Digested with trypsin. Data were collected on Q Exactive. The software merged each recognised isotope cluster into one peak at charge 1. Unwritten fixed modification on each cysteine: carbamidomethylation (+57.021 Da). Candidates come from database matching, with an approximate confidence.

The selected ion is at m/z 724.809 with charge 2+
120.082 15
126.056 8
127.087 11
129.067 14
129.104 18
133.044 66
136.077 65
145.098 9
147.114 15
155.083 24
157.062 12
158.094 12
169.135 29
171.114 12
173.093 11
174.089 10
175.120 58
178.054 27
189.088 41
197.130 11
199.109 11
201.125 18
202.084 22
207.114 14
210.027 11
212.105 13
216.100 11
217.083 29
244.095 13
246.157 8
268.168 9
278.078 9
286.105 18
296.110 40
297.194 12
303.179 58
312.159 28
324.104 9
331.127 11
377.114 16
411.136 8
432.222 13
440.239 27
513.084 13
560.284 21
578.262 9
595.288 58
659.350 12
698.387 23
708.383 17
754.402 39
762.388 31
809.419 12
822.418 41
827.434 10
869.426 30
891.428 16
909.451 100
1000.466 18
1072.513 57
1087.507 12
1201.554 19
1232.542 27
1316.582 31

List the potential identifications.
SECYSNIYEQR, 0.99

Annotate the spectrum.
* 175.120 = y1+
* 303.179 = y2+
* 432.222 = y3+
* 595.288 = y4+
* 822.418 = y6+
* 909.451 = y7+
* 1072.513 = y8+
* 1232.542 = y9+
* 217.083 = b2+
* 377.114 = b3+
* 158.094 = y1-NH3+
* 578.262 = y4-NH3+
* 189.088 = a2+
* 174.089 = internal SN-CO
* 202.084 = internal SN
* 296.110 = internal CY-CO
* 324.104 = internal CY
* 411.136 = internal CYS
* 133.044 = immonium C(cam)
* 136.077 = immonium Y

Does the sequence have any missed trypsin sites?
There are none.

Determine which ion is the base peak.
The peak at m/z 909.451 belongs to y7+, i.e. the last 7 residues (SNIYEQR), charge 1+.

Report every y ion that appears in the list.
y1, y2, y3, y4, y6, y7, y8 and y9.